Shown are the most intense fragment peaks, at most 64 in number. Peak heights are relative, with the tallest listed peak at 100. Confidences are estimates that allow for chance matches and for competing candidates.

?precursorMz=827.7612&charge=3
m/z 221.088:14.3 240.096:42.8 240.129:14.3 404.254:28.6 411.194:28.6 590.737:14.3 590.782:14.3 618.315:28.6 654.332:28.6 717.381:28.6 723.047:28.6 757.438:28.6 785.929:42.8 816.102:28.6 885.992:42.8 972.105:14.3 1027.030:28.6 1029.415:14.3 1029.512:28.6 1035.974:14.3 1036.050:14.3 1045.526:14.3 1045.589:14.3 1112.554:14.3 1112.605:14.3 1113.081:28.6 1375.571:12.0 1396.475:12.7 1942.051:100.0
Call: EQGPQGNTVAIIDLQNGNEVTRK
Est. probability: 0.90
PTMs: none
Elemental formula: C103H173N33O38
Backbone bonds with an ion: 6 of 22
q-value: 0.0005
Residues the ladder does not order: E1-Q2, G3-Q5, G6-N7, T8-V9, A10-L14, Q15-V20, T21-K23
Fragment annotation:
m/z 221.088:14.3[none] 240.096:42.8[b2-H2O] 240.129:14.3[none] 404.254:28.6[y3] 411.194:28.6[none] 590.737:14.3[none] 590.782:14.3[none] 618.315:28.6[none] 654.332:28.6[none] 717.381:28.6[none] 723.047:28.6[none] 757.438:28.6[none] 785.929:42.8[y14 2+] 816.102:28.6[none] 885.992:42.8[y16 2+] 972.105:14.3[none] 1027.030:28.6[y19-NH3 2+] 1029.415:14.3[none] 1029.512:28.6[none] 1035.974:14.3[none] 1036.050:14.3[none] 1045.526:14.3[y9] 1045.589:14.3[none] 1112.554:14.3[none] 1112.605:14.3[y21 2+] 1113.081:28.6[none] 1375.571:12.0[none] 1396.475:12.7[none] 1942.051:100.0[y18]

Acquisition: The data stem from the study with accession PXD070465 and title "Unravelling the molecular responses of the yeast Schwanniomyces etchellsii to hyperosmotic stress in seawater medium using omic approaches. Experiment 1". Conditions of this sample: organism: Schwanniomyces etchellsii; strain: CECT 11406; material: yeast cells. Proteolysis was carried out with trypsin. Acquisition instrument: TripleTOF 6600+.